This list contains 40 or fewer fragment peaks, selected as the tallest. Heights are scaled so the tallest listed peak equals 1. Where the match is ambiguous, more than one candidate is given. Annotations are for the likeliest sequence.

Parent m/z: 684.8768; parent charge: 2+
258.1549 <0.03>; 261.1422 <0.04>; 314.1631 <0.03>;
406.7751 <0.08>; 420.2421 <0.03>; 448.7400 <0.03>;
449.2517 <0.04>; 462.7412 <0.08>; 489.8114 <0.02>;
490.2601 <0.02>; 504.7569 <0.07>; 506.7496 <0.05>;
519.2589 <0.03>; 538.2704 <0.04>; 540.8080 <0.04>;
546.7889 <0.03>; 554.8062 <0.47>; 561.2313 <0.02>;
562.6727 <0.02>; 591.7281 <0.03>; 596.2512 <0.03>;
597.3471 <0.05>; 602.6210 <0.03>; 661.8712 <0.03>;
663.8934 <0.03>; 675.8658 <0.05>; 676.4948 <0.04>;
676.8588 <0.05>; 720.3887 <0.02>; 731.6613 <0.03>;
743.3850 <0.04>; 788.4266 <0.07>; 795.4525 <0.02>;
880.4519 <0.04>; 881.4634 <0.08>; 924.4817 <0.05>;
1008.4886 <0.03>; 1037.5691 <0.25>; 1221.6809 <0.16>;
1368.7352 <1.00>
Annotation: y2 +LE = 261.1422, b7 = 924.4817, b7²⁺ = 462.7412, b8 +L = 1037.5691, b9²⁺ +A = 554.8062, b10 +L = 1221.6809, p-H2O²⁺ = 675.8658, p = 1368.7352, PTHL internal = 449.2517
Call: WVFRPTHLALE
Confidence: speculative
Measured neutral mass: 1367.739 Da

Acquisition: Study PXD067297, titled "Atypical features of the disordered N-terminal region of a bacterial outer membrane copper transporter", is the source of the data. The sample was taken from Caulobacter vibrioides NA1000. Conditions of this sample: strain: NA1000; medium: PYE. Digestion of the proteins employed trypsin. Data acquired on timsTOF Pro.